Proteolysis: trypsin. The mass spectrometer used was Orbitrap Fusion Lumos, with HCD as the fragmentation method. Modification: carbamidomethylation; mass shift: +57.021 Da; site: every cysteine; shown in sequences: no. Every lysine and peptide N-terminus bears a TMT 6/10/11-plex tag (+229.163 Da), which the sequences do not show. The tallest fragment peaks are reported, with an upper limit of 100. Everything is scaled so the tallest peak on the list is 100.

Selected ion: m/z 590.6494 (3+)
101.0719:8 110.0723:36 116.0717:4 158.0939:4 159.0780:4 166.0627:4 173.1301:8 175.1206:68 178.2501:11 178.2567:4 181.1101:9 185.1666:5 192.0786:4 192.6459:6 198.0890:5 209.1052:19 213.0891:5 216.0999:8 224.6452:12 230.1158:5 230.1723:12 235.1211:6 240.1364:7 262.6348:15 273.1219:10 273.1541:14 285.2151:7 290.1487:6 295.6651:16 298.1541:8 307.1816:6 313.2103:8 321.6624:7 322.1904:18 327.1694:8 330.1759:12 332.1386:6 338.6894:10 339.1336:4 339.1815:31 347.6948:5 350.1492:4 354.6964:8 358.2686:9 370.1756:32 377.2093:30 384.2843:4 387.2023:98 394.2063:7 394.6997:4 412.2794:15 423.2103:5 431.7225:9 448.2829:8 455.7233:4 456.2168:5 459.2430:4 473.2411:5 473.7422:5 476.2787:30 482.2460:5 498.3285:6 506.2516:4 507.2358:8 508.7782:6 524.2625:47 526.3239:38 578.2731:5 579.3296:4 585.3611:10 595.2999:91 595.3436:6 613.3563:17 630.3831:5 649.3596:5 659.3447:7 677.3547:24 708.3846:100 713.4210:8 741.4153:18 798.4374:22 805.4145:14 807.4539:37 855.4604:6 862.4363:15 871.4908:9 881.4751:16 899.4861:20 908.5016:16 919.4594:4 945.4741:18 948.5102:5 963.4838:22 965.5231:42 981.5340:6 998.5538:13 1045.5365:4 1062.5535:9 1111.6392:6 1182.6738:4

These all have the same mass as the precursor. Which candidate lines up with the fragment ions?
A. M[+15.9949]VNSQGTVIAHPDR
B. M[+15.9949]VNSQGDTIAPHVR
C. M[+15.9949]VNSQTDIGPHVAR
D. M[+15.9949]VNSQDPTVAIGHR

A, sequence M[+15.9949]VNSQGTVIAHPDR. Matches (b and y ions) = 19 for A, 9 for B, 7 for C and 6 for D.

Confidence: 99%
Ion assignments:
101.0719 Imm-Q
110.0723 Imm-H
158.0939 y1-17
159.0780 internal-GT
175.1206 y1
181.1101 internal-AH-28
198.0890 internal-SQ-18
209.1052 internal-AH
213.0891 internal-PD
216.0999 internal-SQ
230.1723 cleaved tag
235.1211 internal-HP
262.6348 y4^2+
273.1219 y2-17
290.1487 y2
298.1541 y5^2+
322.1904 internal-IAH
350.1492 internal-HPD
354.6964 y6^2+
370.1756 y3-17
377.2093 b1
387.2023 y3
412.2794 b2-64
448.2829 a2
476.2787 b2
506.2516 y4-18
507.2358 y4-17
524.2625 y4
526.3239 b3-64
578.2731 y5-17
595.2999 y5
613.3563 b4-64
649.3596 a4
659.3447 b4-18
677.3547 b4
708.3846 y6
741.4153 b5-64
798.4374 b6-64
805.4145 b5
807.4539 y7
862.4363 b6
899.4861 b7-64
908.5016 y8
945.4741 b7-18
963.4838 b7
965.5231 y9
998.5538 b8-64
1045.5365 b8-17
1062.5535 b8
1111.6392 b9-64
1182.6738 b10-64